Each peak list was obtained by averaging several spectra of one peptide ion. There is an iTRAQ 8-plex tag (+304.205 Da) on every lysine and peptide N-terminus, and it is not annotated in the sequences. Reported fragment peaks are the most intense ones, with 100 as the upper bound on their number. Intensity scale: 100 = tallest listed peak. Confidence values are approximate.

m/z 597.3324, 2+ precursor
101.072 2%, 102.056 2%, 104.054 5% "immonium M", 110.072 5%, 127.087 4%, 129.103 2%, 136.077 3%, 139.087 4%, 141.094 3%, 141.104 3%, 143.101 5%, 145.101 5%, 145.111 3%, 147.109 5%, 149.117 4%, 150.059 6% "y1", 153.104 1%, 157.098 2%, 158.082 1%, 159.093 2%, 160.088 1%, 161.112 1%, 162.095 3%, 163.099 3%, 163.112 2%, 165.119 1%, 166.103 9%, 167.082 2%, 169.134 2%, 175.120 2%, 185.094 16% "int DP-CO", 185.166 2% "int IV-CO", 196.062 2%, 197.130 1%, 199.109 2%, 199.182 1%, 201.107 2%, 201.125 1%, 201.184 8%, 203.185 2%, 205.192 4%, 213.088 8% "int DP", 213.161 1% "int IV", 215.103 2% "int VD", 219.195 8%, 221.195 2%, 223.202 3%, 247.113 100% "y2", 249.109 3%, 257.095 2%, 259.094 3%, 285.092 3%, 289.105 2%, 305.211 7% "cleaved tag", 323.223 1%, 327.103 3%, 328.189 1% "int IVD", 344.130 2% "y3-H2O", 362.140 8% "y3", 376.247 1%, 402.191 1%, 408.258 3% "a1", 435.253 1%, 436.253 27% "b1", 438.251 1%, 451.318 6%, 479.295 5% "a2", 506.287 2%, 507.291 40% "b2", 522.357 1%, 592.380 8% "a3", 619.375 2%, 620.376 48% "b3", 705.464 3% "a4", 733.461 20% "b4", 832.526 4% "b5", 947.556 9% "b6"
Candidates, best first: {"MALIVDPM": "secure, 99%"}
Mods: only the fixed ones | Molecular formula: C46[13C]7H92N11[15N]O14S2 | Theoretical neutral mass: 1192.6503 Da | Bonds covered: 7 of 7 | Residues whose order the peaks leave open: none

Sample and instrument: Sample origin: Escherichia coli. Fragmentation mode: HCD.